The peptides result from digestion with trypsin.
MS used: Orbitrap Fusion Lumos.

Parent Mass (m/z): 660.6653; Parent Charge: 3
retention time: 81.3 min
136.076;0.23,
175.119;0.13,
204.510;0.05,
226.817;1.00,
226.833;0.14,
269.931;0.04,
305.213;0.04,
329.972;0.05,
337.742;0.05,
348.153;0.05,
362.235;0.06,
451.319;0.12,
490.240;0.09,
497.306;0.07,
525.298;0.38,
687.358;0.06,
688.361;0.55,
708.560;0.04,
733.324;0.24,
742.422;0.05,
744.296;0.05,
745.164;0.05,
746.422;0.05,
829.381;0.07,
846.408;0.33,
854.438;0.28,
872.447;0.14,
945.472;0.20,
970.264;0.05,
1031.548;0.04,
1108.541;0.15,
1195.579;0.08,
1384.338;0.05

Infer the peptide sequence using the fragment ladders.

With a charge of 3+, the precursor at m/z 660.6653 amounts to 1978.974 Da as a neutral molecule.

Beginning at water plus a proton (19.018), read the y ions from the C-terminus:
y1 175.119: +156.101 = R
y3 490.240: +315.121 = a gap consistent with E + W
y5 733.324: +243.084 = a gap consistent with D + Q, or E + N, or G + W
y6 846.408: +113.084 = L/I
y7 945.472: +99.064 = V
y8 1108.541: +163.069 = Y
y9 1195.579: +87.038 = S
MH+ minus the last y ion: 784.40 = an unresolved gap

b series, read from the N-terminus, starting from a proton (1.007):
b1 362.235: +361.228 = G with the terminal +304.21
b2 525.298: +163.063 = Y
b3 688.361: +163.063 = Y
b5 872.447: +184.086 = a gap consistent with P + S

Between the cleavages of b 688.361 and y 1195.579, by the precursor mass: 97.05 = P

Result: (tmtpro)-GYYPSYVL{243.084}{315.121}R, incomplete where a mass is shown. Mass does not tell L from I, so L stands for either.

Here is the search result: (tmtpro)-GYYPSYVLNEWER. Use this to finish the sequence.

243.084: NE, 243.086 by calculation
315.121: WE, 315.122 by calculation
The peptide's calculated mass is 1978.975 Da.

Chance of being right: 99%
Explained peaks: imm. Y at 136.076 | y(1) at 175.119 | tag ion at 305.213 | internal-YPS at 348.153 | b(1) at 362.235 | y(3) at 490.240 | a(2) at 497.306 | b(2) at 525.298 | b(3) at 688.361 | y(5) at 733.324 | y(6)-NH3 at 829.381 | y(6) at 846.408 | b(5)-H2O at 854.438 | b(5) at 872.447 | y(7) at 945.472 | y(8) at 1108.541 | y(9) at 1195.579